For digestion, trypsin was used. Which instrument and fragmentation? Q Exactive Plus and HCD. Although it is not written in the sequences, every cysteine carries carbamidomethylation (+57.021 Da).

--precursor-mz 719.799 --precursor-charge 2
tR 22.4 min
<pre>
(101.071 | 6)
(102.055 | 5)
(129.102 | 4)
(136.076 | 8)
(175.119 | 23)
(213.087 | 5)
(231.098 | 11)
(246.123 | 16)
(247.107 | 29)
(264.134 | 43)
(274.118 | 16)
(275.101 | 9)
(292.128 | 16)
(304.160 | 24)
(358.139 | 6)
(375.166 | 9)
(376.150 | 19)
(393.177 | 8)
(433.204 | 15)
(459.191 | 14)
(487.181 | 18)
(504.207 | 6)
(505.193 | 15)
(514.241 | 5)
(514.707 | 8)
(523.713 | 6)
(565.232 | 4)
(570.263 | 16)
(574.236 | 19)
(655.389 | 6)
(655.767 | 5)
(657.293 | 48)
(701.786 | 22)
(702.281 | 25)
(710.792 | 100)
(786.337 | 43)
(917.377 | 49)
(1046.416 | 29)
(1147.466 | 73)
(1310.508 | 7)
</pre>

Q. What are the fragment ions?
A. a1 = 101.071, imm. E = 102.055, imm. Y = 136.076, y1 = 175.119, int TE-H2O = 213.087, int TE = 231.098, a2 = 264.134, b2-H2O = 274.118, b2-NH3 = 275.101, b2 = 292.128, y2 = 304.160, b3-H2O = 375.166, b3-NH3 = 376.150, b3 = 393.177, y3 = 433.204, y7++ = 459.191, b4-H2O = 504.207, b4-NH3 = 505.193, y8-H2O++ = 514.707, y8++ = 523.713, y9-H2O++ = 565.232, y4 = 570.263, y9++ = 574.236, y10++ = 655.767, y5 = 657.293, precursor-H2O++ = 710.792, y6 = 786.337, y7 = 917.377, y8 = 1046.416, y9 = 1147.466

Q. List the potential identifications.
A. QYTEMESHEER
Estimated confidence: firm, 99%